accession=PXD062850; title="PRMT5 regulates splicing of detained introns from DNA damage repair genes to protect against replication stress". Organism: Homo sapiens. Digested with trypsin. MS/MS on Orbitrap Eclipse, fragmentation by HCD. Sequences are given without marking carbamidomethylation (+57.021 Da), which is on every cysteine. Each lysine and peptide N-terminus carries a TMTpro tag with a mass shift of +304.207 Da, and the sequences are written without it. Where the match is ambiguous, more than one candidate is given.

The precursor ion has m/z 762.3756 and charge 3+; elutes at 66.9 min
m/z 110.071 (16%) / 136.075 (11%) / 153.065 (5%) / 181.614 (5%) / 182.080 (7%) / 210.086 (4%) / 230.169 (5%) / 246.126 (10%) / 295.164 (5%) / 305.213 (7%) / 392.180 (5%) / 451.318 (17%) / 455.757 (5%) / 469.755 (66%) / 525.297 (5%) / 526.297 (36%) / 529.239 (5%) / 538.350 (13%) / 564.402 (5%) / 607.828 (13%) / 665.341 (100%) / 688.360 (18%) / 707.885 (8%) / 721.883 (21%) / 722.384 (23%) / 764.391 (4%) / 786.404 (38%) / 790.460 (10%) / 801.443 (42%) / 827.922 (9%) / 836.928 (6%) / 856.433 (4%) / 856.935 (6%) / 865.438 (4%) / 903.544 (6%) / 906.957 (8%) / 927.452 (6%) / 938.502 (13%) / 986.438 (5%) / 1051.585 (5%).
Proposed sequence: YGYIHLYDLETGTCIY (prob. 0.99)
Modifications: only the fixed ones | Chemical formula: C100[13C]7H154N20[15N]2O31S | Theoretical neutral mass: 2284.1047 Da | Explained intensity: 81% | Bonds covered: 13 of 15 | Taxon: Homo sapiens | Precursor neutral mass: 2284.105 Da | Termini: one end was not made by the enzyme
Peak identities: {"110.071": "imm(H)", "136.075": "imm(Y)", "182.080": "y(1)", "295.164": "y(2)", "305.213": "tag ion", "392.180": "internal LYD", "469.755": "b(5)(2+)", "525.297": "b(2)", "526.297": "b(6)(2+)", "529.239": "internal HLYD", "607.828": "b(7)(2+)", "665.341": "b(8)(2+)", "688.360": "b(3)", "721.883": "b(9)(2+)", "722.384": "b(9)(2+)+i", "786.404": "b(10)(2+)", "801.443": "b(4)", "827.922": "b(11)-H2O(2+)", "836.928": "b(11)(2+)", "856.433": "b(12)-H2O(2+)", "856.935": "b(12)-H2O(2+)+i", "865.438": "b(12)(2+)", "906.957": "b(13)-H2O(2+)", "938.502": "b(5)", "1051.585": "b(6)"}